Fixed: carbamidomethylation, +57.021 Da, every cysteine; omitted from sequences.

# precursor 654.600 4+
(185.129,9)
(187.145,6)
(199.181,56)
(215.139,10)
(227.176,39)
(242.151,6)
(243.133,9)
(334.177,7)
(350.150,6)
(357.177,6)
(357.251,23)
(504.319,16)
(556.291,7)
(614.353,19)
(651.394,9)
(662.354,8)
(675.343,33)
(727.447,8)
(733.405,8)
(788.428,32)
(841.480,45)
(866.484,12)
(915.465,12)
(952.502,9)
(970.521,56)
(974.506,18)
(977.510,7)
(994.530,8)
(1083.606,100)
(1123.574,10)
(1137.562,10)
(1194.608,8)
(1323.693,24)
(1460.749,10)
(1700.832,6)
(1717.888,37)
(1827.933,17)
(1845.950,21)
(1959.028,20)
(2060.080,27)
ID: AGLGSGLTLQGTVHPELNHSGELTVK
Confidence: fairly confident, 90%
Runners-up: none
Bond coverage: 8 of 25 | Source protein: Very long-chain specific acyl-CoA dehydrogenase, mitochondrial (acadvl, A0AB32TU96) | Position in protein: 518-543
Ions assigned: 1717.888: y16; 2060.080: y19; 1323.693: y12; 1845.950: y17; 1959.028: y18; 1827.933: y17-H2O; 1460.749: y13; 662.354: y12++; 733.405: y7; 242.151: b3; 357.177: int ELN

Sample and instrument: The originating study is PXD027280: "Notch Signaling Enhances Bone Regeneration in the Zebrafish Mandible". Sample source (organism): Danio rerio. Recorded for this sample: material: regenerating mandible tissue. Protein cleavage by trypsin. Instrument = Q Exactive HF. Note that fragments of known charge are reported as if singly charged.